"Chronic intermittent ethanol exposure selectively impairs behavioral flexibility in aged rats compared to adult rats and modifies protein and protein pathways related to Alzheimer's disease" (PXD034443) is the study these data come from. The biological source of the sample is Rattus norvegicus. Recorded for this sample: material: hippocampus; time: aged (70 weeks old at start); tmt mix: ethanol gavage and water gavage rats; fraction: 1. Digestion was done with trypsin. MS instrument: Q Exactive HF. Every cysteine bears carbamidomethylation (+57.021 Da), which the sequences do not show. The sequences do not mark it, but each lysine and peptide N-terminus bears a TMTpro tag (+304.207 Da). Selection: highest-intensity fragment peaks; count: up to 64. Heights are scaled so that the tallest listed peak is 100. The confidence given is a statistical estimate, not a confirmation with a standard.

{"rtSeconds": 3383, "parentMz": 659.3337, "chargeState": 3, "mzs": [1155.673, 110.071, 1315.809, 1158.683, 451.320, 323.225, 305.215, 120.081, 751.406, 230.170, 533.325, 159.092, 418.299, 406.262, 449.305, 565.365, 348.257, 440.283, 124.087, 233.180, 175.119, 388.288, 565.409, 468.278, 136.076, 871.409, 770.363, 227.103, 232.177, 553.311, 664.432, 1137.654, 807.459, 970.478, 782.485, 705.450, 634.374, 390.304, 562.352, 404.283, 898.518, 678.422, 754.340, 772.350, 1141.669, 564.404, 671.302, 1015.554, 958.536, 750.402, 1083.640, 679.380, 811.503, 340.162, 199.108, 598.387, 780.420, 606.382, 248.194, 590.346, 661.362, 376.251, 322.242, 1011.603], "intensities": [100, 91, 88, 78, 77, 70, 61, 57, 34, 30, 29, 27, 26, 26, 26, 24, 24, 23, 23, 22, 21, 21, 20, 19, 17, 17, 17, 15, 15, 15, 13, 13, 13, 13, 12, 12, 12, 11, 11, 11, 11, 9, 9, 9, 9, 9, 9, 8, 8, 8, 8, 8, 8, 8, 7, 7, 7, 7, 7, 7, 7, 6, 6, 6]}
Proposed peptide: TWSTPEVTGCPPSPR
Posterior probability: 90%
Mods: only the fixed ones
Chemical formula: C80[13C]7H135N21[15N]2O27S
Matched intensity: 15%
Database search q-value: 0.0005
Source protein: Rab9 effector protein with kelch motifs (Rabepk, Q4V8F4)
Protein's organism: Rattus norvegicus
Neutral mass: 1974.979 Da
Order taken from the database: W2-S3, P5-E6, G9-C10, P11-P14
Marked peaks: immonium W at 159.092, y1 at 175.119, intact tag at 305.215, b1 at 406.262, y5 at 553.311, b3-H2O at 661.362, b3 at 679.380, y7 at 770.363, b4 at 780.420, y8 at 871.409, y9 at 970.478